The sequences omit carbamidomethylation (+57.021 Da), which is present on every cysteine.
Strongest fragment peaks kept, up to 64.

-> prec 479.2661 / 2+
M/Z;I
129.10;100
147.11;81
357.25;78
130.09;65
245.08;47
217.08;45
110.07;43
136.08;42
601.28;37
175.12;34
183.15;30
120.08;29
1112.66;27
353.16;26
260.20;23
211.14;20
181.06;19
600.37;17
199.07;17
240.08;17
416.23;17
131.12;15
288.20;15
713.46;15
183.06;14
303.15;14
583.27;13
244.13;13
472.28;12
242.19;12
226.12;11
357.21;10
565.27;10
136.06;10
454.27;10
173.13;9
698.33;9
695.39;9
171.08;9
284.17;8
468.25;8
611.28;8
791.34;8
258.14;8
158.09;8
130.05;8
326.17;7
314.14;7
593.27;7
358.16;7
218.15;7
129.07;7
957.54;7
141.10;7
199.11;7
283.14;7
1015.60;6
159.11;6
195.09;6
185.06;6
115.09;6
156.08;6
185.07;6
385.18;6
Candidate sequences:
1. DEIKDPLK: high, 99%
Modifications: none | Molecular formula: C42H72N10O15 | Calculated monoisotopic mass: 956.5179 Da | Precursor error: -0.2 ppm | Order not shown by the fragments: D1-E2
Ions assigned:
129.10 y1-H2O
130.09 y1-NH3
147.11 y1
217.08 a2
242.19 y2-H2O
245.08 b2
260.20 y2
326.17 int. DPL
357.21 int. IKD
357.25 y3
358.16 b3
454.27 y4-H2O
468.25 b4-H2O
472.28 y4
583.27 b5-H2O
600.37 y5
601.28 b5
713.46 y6

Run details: The study's record names Spodoptera frugiperda and Trichoplusia ni. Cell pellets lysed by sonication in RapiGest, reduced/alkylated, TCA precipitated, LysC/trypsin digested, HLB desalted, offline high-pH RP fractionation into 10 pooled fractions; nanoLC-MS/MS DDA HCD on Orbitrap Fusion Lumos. Sample details: strain: Sf21; material: cells; extract: tryptic peptides, high pH reversed-phase prefractionated; method: MaxQuant Andromeda peak list, HCD FTMS. Digest: trypsin. Multiply charged fragments may be listed at their singly charged m/z, since the data were charge-deconvoluted.